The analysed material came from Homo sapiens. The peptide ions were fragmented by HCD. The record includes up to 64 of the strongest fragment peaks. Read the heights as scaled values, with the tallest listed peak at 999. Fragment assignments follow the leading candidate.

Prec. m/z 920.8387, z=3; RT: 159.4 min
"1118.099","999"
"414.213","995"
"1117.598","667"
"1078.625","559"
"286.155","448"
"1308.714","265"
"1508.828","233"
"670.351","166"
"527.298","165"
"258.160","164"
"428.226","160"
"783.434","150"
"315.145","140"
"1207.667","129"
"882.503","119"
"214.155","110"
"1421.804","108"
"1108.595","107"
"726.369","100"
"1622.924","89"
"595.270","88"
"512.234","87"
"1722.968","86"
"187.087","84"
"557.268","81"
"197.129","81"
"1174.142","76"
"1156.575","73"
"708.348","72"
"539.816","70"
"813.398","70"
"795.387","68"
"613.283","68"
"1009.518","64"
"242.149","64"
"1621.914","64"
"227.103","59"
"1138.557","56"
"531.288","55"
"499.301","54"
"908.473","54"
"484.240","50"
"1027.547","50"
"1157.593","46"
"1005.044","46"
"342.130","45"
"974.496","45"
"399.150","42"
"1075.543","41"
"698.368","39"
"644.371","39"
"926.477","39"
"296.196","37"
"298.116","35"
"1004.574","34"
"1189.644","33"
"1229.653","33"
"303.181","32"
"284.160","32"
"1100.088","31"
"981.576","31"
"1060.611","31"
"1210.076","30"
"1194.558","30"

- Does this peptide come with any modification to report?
  Yes, namely deamidation on N7.

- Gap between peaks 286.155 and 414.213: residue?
  The step is 128.058; glutamine (Q) has residue mass 128.059 and matches it.

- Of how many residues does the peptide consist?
  Number of residues: 25.

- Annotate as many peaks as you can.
  428.226	y4
557.268	y5 +E
670.351	y6 +L
783.434	y7 +I
882.503	y8 +V
981.576	y9 +V
1078.625	y10 +P
539.816	y10(2+)
1207.667	y11 +E
1308.714	y12 +T
1421.804	y13 +L
1508.828	y14 +S
1621.914	y15 +L
1722.968	y16 +T
1117.598	y21(2+)
1174.142	y22(2+) +I
286.155	b2 +VW
414.213	b3 +Q
527.298	b4 +I
1060.611	y10-18
1108.595	y21-18(2+)
1229.653	y23-17(2+)
258.160	a2
499.301	a4
197.129	int(PV)
214.155	int(QI-28)
227.103	int(PE)
242.149	int(QI)
296.196	int(PVV)
315.145	int(WQ)
342.130	int(PEN[Deamidated])
399.150	int(PEN[Deamidated]G)
512.234	int(PEN[Deamidated]GL)
613.283	int(PEN[Deamidated]GLT)
1118.099	y21(2+)+i
1622.924	y15+i

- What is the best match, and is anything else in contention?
  - VWQIPEN[Deamidated]GLTLSLTEPVVILEGHSK: confident

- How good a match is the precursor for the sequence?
  The deviation from the calculated m/z of 920.8321 is +7.1 ppm.